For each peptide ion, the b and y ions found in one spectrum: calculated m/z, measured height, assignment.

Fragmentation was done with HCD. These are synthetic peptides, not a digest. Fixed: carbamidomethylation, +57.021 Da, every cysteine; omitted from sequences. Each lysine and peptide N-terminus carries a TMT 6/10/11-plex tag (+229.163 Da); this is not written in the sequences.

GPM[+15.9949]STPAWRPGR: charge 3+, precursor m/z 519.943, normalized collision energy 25
pic 175.119 intensité 384 [y1]
pic 232.140 intensité 38 [y2]
pic 287.192 intensité 135 [b1]
pic 329.193 intensité 442 [y3]
pic 336.190 intensité 77 [y5++]
pic 420.235 intensité 634 [y7++]
pic 470.759 intensité 250 [y8++]
pic 485.294 intensité 77 [y4]
pic 514.275 intensité 999 [y9++]
pic 531.280 intensité 211 [b3]
pic 615.319 intensité 461 [b9++]
pic 618.312 intensité 192 [b4]
pic 636.319 intensité 173 [y11++]
pic 671.374 intensité 192 [y5]
pic 692.356 intensité 384 [b11++]
pic 719.360 intensité 461 [b5]
pic 742.411 intensité 58 [y6]
pic 839.464 intensité 423 [y7]
pic 887.449 intensité 77 [b7]

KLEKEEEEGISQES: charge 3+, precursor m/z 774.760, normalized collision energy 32
pic 106.050 intensité 60 [y1]
pic 235.092 intensité 60 [y2]
pic 294.218 intensité 30 [b1++]
pic 363.151 intensité 40 [y3]
pic 415.281 intensité 30 [b3++]
pic 450.183 intensité 70 [y4]
pic 587.428 intensité 20 [b1]
pic 593.910 intensité 40 [b4++]
pic 658.431 intensité 90 [b5++]
pic 722.953 intensité 150 [b6++]
pic 787.474 intensité 260 [b7++]
pic 851.995 intensité 300 [b8++]
pic 880.506 intensité 999 [b9++]
pic 937.048 intensité 809 [b10++]
pic 980.564 intensité 470 [b11++]
pic 1044.593 intensité 250 [b12++]
pic 1109.115 intensité 50 [b13++]

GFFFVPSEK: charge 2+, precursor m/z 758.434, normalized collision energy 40
pic 287.192 intensité 400 [b1]
pic 345.205 intensité 20 [y4++]
pic 376.276 intensité 400 [y1]
pic 434.260 intensité 490 [b2]
pic 505.318 intensité 100 [y2]
pic 581.328 intensité 529 [b3]
pic 592.350 intensité 80 [y3]
pic 689.403 intensité 999 [y4]
pic 728.397 intensité 719 [b4]
pic 788.472 intensité 120 [y5]
pic 827.465 intensité 310 [b5]
pic 935.540 intensité 60 [y6]
pic 1011.550 intensité 10 [b7]
pic 1082.608 intensité 30 [y7]
pic 1140.593 intensité 10 [b8]

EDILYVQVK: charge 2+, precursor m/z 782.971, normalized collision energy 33
pic 359.213 intensité 230 [b1]
pic 376.276 intensité 669 [y1]
pic 474.240 intensité 999 [b2]
pic 475.344 intensité 350 [y2]
pic 587.324 intensité 460 [b3]
pic 603.403 intensité 440 [y3]
pic 700.408 intensité 639 [b4]
pic 702.471 intensité 400 [y4]
pic 863.471 intensité 509 [b5]
pic 865.534 intensité 430 [y5]
pic 962.540 intensité 330 [b6]
pic 978.619 intensité 290 [y6]
pic 1090.598 intensité 270 [b7]
pic 1091.703 intensité 260 [y7]
pic 1189.667 intensité 130 [b8]
pic 1206.729 intensité 120 [y8]

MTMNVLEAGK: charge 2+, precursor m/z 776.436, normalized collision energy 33
pic 361.211 intensité 999 [b1]
pic 376.276 intensité 190 [y1]
pic 433.297 intensité 60 [y2]
pic 462.258 intensité 50 [b2]
pic 504.334 intensité 90 [y3]
pic 593.299 intensité 30 [b3]
pic 633.377 intensité 50 [y4]
pic 707.342 intensité 50 [b4]
pic 746.461 intensité 60 [y5]
pic 806.410 intensité 50 [b5]
pic 845.529 intensité 20 [y6]
pic 919.494 intensité 20 [b6]
pic 959.572 intensité 20 [y7]
pic 1048.537 intensité 30 [b7]
pic 1090.613 intensité 10 [y8]
pic 1119.574 intensité 10 [b8]
pic 1176.595 intensité 20 [b9]

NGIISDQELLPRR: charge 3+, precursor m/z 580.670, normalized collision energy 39
pic 175.119 intensité 749 [y1]
pic 214.640 intensité 160 [y3++]
pic 271.182 intensité 110 [y4++]
pic 327.724 intensité 290 [y5++]
pic 331.220 intensité 30 [y2]
pic 344.213 intensité 140 [b1]
pic 392.245 intensité 50 [y6++]
pic 401.235 intensité 420 [b2]
pic 428.273 intensité 360 [y3]
pic 456.275 intensité 779 [y7++]
pic 513.788 intensité 40 [y8++]
pic 514.319 intensité 999 [b3]
pic 541.357 intensité 110 [y4]
pic 557.304 intensité 60 [y9++]
pic 613.846 intensité 60 [y10++]
pic 627.403 intensité 470 [b4]
pic 654.441 intensité 110 [y5]
pic 670.388 intensité 20 [y11++]
pic 698.899 intensité 60 [y12++]
pic 714.435 intensité 150 [b5]
pic 783.446 intensité 120 [b12++]
pic 829.462 intensité 430 [b6]
pic 911.542 intensité 50 [y7]
pic 957.520 intensité 100 [b7]
pic 1026.569 intensité 10 [y8]
pic 1086.563 intensité 110 [b8]
pic 1113.601 intensité 30 [y9]
pic 1199.647 intensité 20 [b9]
pic 1226.685 intensité 10 [y10]

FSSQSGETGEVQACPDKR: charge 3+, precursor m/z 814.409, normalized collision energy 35
pic 175.119 intensité 170 [y1]
pic 266.692 intensité 999 [y2++]
pic 372.732 intensité 80 [y4++]
pic 377.239 intensité 200 [b1]
pic 452.747 intensité 50 [y5++]
pic 464.271 intensité 130 [b2]
pic 488.266 intensité 60 [y6++]
pic 532.377 intensité 519 [y2]
pic 551.303 intensité 130 [b3]
pic 552.295 intensité 110 [y7++]
pic 601.829 intensité 200 [y8++]
pic 647.404 intensité 20 [y3]
pic 666.351 intensité 10 [y9++]
pic 679.361 intensité 250 [b4]
pic 694.861 intensité 50 [y10++]
pic 744.457 intensité 200 [y4]
pic 745.385 intensité 110 [y11++]
pic 766.393 intensité 180 [b5]
pic 809.906 intensité 20 [y12++]
pic 823.415 intensité 150 [b6]
pic 838.417 intensité 60 [y13++]
pic 881.933 intensité 90 [y14++]
pic 904.487 intensité 120 [y5]
pic 945.962 intensité 40 [y15++]
pic 952.457 intensité 330 [b7]
pic 975.524 intensité 190 [y6]
pic 989.479 intensité 70 [y16++]
pic 1032.995 intensité 140 [y17++]
pic 1053.505 intensité 110 [b8]
pic 1103.583 intensité 170 [y7]
pic 1110.526 intensité 100 [b9]
pic 1134.054 intensité 150 [b17++]
pic 1202.651 intensité 90 [y8]
pic 1239.569 intensité 330 [b10]
pic 1331.694 intensité 30 [y9]
pic 1338.637 intensité 130 [b11]
pic 1388.715 intensité 70 [y10]
pic 1466.696 intensité 60 [b12]
pic 1489.763 intensité 60 [y11]
pic 1537.733 intensité 50 [b13]
pic 1618.806 intensité 10 [y12]
pic 1675.827 intensité 30 [y13]
pic 1697.764 intensité 20 [b14]
pic 1762.859 intensité 40 [y14]
pic 1909.844 intensité 90 [b16]

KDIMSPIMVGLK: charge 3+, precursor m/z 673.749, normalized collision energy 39
pic 294.218 intensité 30 [b1++]
pic 351.731 intensité 999 [b2++]
pic 376.276 intensité 430 [y1]
pic 408.273 intensité 300 [b3++]
pic 473.793 intensité 340 [b4++]
pic 489.360 intensité 160 [y2]
pic 493.817 intensité 20 [y7++]
pic 517.309 intensité 579 [b5++]
pic 546.381 intensité 849 [y3]
pic 565.836 intensité 230 [b6++]
pic 587.428 intensité 30 [b1]
pic 622.378 intensité 629 [b7++]
pic 645.450 intensité 390 [y4]
pic 687.898 intensité 240 [b8++]
pic 702.455 intensité 100 [b2]
pic 737.432 intensité 50 [b9++]
pic 765.943 intensité 50 [b10++]
pic 776.490 intensité 290 [y5]
pic 815.539 intensité 50 [b3]
pic 889.574 intensité 50 [y6]
pic 946.580 intensité 60 [b4]
pic 986.627 intensité 90 [y7]
pic 1033.612 intensité 60 [b5]
pic 1073.659 intensité 30 [y8]
pic 1204.699 intensité 10 [y9]
pic 1243.748 intensité 30 [b7]
pic 1317.784 intensité 10 [y10]
pic 1374.789 intensité 10 [b8]

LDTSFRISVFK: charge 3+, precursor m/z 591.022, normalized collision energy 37
pic 262.176 intensité 20 [y2++]
pic 343.254 intensité 210 [b1]
pic 376.276 intensité 460 [y1]
pic 458.281 intensité 849 [b2]
pic 475.269 intensité 410 [b6++]
pic 489.819 intensité 50 [y6++]
pic 523.344 intensité 879 [y2]
pic 531.811 intensité 30 [b7++]
pic 559.329 intensité 160 [b3]
pic 563.353 intensité 40 [y7++]
pic 575.327 intensité 60 [b8++]
pic 606.869 intensité 60 [y8++]
pic 622.413 intensité 320 [y3]
pic 624.861 intensité 60 [b9++]
pic 646.361 intensité 490 [b4]
pic 657.393 intensité 999 [y9++]
pic 698.395 intensité 70 [b10++]
pic 709.445 intensité 709 [y4]
pic 714.906 intensité 250 [y10++]
pic 793.429 intensité 220 [b5]
pic 822.529 intensité 370 [y5]
pic 949.530 intensité 10 [b6]

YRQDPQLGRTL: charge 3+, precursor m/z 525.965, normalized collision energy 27
pic 393.234 intensité 10 [b1]
pic 396.714 intensité 999 [b4++]
pic 446.272 intensité 10 [y4]
pic 559.356 intensité 10 [y5]
pic 784.468 intensité 260 [y7]

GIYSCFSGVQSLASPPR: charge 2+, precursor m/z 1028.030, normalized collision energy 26
pic 287.192 intensité 166 [b1]
pic 369.224 intensité 999 [y3]
pic 400.276 intensité 833 [b2]
pic 456.257 intensité 333 [y4]
pic 527.294 intensité 333 [y5]
pic 563.339 intensité 666 [b3]
pic 650.371 intensité 333 [b4]
pic 727.410 intensité 166 [y7]
pic 810.402 intensité 333 [b5]
pic 855.468 intensité 166 [y8]
pic 957.470 intensité 333 [b6]
pic 1011.558 intensité 333 [y10]
pic 1044.502 intensité 166 [b7]
pic 1098.590 intensité 166 [y11]
pic 1200.592 intensité 166 [b9]
pic 1245.659 intensité 166 [y12]
pic 1492.721 intensité 333 [y14]
pic 1655.785 intensité 166 [y15]
pic 1686.836 intensité 333 [b14]

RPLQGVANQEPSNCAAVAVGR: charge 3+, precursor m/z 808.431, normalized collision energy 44
pic 175.119 intensité 919 [y1]
pic 193.639 intensité 30 [b1++]
pic 232.140 intensité 410 [y2]
pic 298.708 intensité 130 [b3++]
pic 331.209 intensité 300 [y3]
pic 362.737 intensité 270 [b4++]
pic 386.271 intensité 719 [b1]
pic 391.248 intensité 999 [b5++]
pic 402.246 intensité 639 [y4]
pic 440.782 intensité 609 [b6++]
pic 476.301 intensité 460 [b7++]
pic 483.324 intensité 80 [b2]
pic 501.314 intensité 400 [y5]
pic 533.322 intensité 739 [b8++]
pic 572.352 intensité 509 [y6]
pic 596.408 intensité 220 [b3]
pic 597.351 intensité 200 [b9++]
pic 643.389 intensité 480 [y7]
pic 661.873 intensité 130 [b10++]
pic 724.467 intensité 200 [b4]
pic 781.488 intensité 559 [b5]
pic 803.419 intensité 350 [y8]
pic 880.557 intensité 290 [b6]
pic 917.462 intensité 240 [y9]
pic 951.594 intensité 220 [b7]
pic 1004.494 intensité 420 [y10]
pic 1065.637 intensité 529 [b8]
pic 1101.547 intensité 939 [y11]
pic 1193.695 intensité 80 [b9]
pic 1230.590 intensité 50 [y12]
pic 1322.738 intensité 90 [b10]